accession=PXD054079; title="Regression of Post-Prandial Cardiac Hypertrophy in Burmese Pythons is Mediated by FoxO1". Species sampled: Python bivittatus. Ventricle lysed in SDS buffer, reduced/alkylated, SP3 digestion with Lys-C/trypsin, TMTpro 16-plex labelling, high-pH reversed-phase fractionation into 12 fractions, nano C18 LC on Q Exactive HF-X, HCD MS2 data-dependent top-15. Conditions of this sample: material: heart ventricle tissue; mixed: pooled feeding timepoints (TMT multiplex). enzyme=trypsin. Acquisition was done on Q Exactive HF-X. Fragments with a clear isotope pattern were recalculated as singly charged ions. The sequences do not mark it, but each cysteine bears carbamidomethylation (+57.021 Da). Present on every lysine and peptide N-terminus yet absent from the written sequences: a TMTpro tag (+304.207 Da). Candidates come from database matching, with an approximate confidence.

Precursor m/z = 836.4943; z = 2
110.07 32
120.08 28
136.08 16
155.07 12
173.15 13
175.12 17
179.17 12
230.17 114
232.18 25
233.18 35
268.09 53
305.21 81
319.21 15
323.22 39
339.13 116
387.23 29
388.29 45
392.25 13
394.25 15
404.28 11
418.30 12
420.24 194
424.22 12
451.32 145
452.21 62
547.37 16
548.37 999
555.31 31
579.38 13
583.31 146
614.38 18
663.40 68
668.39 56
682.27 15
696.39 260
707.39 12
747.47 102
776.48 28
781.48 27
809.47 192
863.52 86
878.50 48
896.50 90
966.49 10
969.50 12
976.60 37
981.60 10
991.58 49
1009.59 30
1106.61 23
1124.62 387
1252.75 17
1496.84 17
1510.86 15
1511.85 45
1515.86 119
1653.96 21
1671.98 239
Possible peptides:
* DYLISLDPK (99%)
Modifications: only the fixed ones
Monoisotopic mass: 1670.9740 Da
Matched intensity: 75%
Bonds covered: 8 of 8
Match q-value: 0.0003
From protein: Peroxisomal carnitine O-octanoyltransferase (CROT, A0A9F2N7C4)
Location: 253-261
Measured neutral mass: 1670.974 Da
Peak identities: 451.32 = y(1) | 548.37 = y(2) | 663.40 = y(3) | 776.48 = y(4) | 863.52 = y(5) | 976.60 = y(6) | 1252.75 = y(8) | 420.24 = b(1) | 583.31 = b(2) | 696.39 = b(3) | 809.47 = b(4) | 896.50 = b(5) | 1009.59 = b(6) | 1124.62 = b(7) | 878.50 = b(5)-18 | 991.58 = b(6)-18 | 1106.61 = b(7)-18 | 392.25 = a(1) | 555.31 = a(2) | 668.39 = a(3) | 781.48 = a(4) | 981.60 = a(6) | 1671.98 = p | 136.08 = imm(Y) | 305.21 = tag ion